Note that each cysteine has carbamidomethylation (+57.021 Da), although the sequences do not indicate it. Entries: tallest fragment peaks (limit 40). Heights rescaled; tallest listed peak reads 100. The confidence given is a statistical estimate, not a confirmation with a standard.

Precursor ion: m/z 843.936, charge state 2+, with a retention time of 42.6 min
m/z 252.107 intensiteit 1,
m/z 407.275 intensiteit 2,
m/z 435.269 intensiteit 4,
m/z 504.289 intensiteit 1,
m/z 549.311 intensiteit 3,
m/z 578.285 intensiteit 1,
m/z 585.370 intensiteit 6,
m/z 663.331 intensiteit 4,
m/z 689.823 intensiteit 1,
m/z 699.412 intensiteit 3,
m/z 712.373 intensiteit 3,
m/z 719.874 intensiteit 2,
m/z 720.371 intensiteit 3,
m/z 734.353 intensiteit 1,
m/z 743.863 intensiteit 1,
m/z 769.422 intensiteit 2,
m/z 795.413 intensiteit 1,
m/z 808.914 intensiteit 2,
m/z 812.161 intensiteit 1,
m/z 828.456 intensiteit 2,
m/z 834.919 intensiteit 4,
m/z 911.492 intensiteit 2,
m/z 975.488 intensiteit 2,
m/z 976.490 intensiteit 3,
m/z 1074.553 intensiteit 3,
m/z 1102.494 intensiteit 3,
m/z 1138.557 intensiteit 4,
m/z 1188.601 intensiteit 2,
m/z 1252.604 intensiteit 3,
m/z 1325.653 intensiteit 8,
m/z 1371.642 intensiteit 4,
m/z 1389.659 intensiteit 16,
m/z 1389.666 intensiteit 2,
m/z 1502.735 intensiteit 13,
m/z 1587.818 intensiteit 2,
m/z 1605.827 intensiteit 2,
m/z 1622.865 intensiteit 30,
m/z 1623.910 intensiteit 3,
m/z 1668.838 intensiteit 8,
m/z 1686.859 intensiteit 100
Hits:
1. AILHNYM(+15.99)ENPITVR (confidence 99%)
Modified residues: oxidation on M7
Bonds covered: 8 of 13
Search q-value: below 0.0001
Precursor neutral mass: 1685.857 Da
Residues the ladder does not order: A1-I2, P10-R14
Identified fragments:
407.275 a4
435.269 b4
549.311 b5
585.370 y5
699.412 y6
712.373 b6
795.413 b7-CH4SO
828.456 y7
834.919 precursor-H2O++
911.492 y8-CH4SO
975.488 y8
1074.553 y9-CH4SO
1102.494 b9
1138.557 y9
1188.601 y10-CH4SO
1252.604 y10
1325.653 y11-CH4SO
1371.642 y11-H2O
1389.659 y11
1502.735 y12
1686.859 precursor

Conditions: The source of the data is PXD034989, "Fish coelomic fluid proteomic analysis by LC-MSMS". The peptides come from proteins digested with trypsin. MS used: timsTOF Pro.